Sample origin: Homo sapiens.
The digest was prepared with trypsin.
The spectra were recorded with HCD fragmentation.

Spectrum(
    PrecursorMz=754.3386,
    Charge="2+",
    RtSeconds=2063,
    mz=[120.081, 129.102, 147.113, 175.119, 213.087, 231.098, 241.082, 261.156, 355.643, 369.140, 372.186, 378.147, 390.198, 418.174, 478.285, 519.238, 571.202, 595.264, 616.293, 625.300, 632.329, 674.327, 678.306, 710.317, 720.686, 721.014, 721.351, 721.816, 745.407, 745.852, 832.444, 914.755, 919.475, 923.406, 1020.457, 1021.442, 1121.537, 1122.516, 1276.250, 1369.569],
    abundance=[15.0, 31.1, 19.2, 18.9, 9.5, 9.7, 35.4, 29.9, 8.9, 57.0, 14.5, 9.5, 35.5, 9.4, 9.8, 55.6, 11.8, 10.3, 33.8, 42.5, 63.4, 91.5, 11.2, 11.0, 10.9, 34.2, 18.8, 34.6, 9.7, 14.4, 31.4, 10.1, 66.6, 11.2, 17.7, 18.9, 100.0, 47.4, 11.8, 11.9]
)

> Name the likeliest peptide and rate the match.
EEQN(deam)SSSLLEENK 0.99

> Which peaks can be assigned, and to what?
m/z 129.10: y_1-18
m/z 147.11: y_1
m/z 231.10: a_2
m/z 241.08: b_2-18
m/z 261.16: y_2
m/z 369.14: b_3-18
m/z 372.19: y_3-18
m/z 390.20: y_3
m/z 519.24: y_4
m/z 571.20: b_5-18
m/z 616.29: y_11-18(2+)
m/z 625.30: y_11(2+)
m/z 632.33: y_5
m/z 745.41: y_6
m/z 832.44: y_7
m/z 919.48: y_8
m/z 1121.54: y_10

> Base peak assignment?
Identity of m/z 1121.537: y_10 - the last 10 residues (NSSSLLEENK), charge 1+.